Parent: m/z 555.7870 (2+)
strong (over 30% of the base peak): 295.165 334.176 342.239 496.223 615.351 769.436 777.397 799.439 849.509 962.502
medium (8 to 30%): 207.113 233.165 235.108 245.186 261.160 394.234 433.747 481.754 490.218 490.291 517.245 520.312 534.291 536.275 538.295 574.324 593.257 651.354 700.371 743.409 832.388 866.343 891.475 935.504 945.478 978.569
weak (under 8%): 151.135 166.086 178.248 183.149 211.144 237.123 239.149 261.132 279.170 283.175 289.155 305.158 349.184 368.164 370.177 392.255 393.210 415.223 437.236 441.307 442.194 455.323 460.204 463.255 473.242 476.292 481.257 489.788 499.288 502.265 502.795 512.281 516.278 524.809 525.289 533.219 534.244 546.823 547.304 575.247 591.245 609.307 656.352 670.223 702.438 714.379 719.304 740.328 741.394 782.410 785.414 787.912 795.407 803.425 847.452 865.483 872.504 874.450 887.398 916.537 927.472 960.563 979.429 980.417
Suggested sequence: AYVPALQMAF
Certainty: almost certain, 99%
Mods: none
Calculated mass: 1109.5580 Da
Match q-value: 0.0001
Protein: DNA-dependent protein kinase catalytic subunit (PRKDC, P78527)
Protein positions: 747-756
Organism: Homo sapiens
Precursor neutral mass: 1109.559 Da
Order not shown by the fragments: A1-Y2, P4-A5
Annotated peaks: 166.086 (y1) | 237.123 (y2) | 368.164 (y3) | 496.223 (y4) | 609.307 (y5) | 777.397 (y7) | 235.108 (b2) | 334.176 (b3) | 502.265 (b5) | 615.351 (b6) | 743.409 (b7) | 874.450 (b8) | 927.472 (b9-H2O) | 207.113 (a2)
Another precursor seems to contribute: SEVGSMGALLF, 2+, precursor 555.78. Ions: 279.170 (y2) | 392.255 (y3) | 460.204 (b5) | 520.312 (y5) | 591.245 (b6) | 651.354 (y6) | 719.304 (b8) | 795.407 (y8) | 832.388 (b9) | 945.478 (b10)

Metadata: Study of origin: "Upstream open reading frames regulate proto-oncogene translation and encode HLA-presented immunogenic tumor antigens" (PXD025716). The origin of the sample is Homo sapiens. Sample details: material: CD34-enriched hematopoietic progenitor cells from mobilized blood; clinical group: benign (no hematological malignancy); extract: HLA class I peptides (W6/32 immunoaffinity); method: nano-LC-MS/MS, Orbitrap Fusion Lumos, CID, positive. The analysis was done without digesting the sample with a protease. Ion dissociation was performed by CID.